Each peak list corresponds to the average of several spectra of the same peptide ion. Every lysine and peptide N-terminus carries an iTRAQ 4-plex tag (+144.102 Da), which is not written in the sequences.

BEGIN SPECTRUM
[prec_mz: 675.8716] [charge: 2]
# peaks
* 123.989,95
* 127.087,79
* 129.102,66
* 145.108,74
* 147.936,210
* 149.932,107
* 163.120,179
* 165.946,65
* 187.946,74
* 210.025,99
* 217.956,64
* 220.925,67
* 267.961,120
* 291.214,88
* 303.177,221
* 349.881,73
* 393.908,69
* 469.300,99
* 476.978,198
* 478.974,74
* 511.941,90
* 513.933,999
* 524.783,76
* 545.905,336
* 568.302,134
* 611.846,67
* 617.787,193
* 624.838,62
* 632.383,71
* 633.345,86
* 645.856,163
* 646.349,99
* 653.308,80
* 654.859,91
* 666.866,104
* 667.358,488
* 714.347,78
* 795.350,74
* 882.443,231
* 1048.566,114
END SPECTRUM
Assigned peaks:
ion	m/z
y2 +QR	303.18
y7	714.35
y9 +PA	882.44
y11(2+) +PR	568.30
b3 +APR	469.30
b10	1048.57
b10(2+)	524.78
prec-H2O(2+)	666.87
prec-NH3(2+)	667.36
tag ion	145.11
Possible sequences:
#1 APRPAPGGAEQR 90%
PTMs: only the fixed ones; Calculated mass: 1349.7286 Da; Explained intensity: 28%; Bond coverage: 4 of 11; Stretches of unproven order: P2-R3, P4-A5, P6-E10, Q11-R12

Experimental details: Taxon: Plasmodium falciparum. Fragmented by HCD.